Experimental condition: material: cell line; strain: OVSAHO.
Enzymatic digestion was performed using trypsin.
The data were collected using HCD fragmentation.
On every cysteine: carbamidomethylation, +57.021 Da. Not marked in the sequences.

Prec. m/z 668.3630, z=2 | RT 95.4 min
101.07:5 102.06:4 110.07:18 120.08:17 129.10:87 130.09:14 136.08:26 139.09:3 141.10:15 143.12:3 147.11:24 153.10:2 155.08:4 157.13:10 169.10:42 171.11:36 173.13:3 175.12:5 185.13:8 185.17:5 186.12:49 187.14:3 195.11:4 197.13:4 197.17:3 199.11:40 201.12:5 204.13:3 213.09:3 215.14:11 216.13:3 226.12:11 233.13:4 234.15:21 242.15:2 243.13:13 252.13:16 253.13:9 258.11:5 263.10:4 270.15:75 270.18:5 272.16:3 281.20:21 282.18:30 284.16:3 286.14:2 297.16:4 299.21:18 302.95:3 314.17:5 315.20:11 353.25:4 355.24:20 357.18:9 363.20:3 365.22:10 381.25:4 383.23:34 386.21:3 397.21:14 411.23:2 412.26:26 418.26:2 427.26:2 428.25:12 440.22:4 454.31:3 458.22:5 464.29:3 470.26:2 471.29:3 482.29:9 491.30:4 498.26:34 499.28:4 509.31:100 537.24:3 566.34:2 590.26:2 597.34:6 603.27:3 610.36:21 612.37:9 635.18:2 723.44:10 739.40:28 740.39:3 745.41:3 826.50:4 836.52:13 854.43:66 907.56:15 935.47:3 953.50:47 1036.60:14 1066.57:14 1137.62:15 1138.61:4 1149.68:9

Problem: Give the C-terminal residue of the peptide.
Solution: Lysine, i.e. K.

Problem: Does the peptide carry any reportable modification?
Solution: Yes. Modification(s): deamidation on N6.

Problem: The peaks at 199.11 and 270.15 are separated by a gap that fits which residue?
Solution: Spacing 71.04 -> alanine (A), residue mass 71.04.

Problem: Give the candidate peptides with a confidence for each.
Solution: TPALVN[Deamidated]AAVTYSK
Match confidence: 99%
Runners-up: none

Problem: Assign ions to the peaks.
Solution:
- 147.11: y1 +K
- 234.15: y2 +S
- 397.21: y3 +Y
- 498.26: y4 +T
- 854.43: y8
- 953.50: y9 +V
- 1066.57: y10 +L
- 1137.62: y11 +A
- 199.11: b2 +TP
- 270.15: b3 +A
- 383.23: b4 +L
- 482.29: b5 +V
- 739.40: b8 +N[Deamidated]AA
- 129.10: y1-H2O
- 130.09: y1-NH3
- 216.13: y2-H2O
- 252.13: b3-H2O
- 365.22: b4-H2O
- 464.29: b5-H2O
- 171.11: a2
- 242.15: a3
- 355.24: a4
- 141.10: int. PA-CO
- 157.13: int. AL-CO
- 169.10: int. PA
- 173.13: int. VT-CO
- 185.13: int. AL
- 201.12: int. VT
- 258.11: int. N[Deamidated]AA
- 272.16: int. AVT
- 282.18: int. PAL
- 286.14: int. VN[Deamidated]A
- 357.18: int. VN[Deamidated]AA
- 381.25: int. PALV
- 136.08: imm(Y)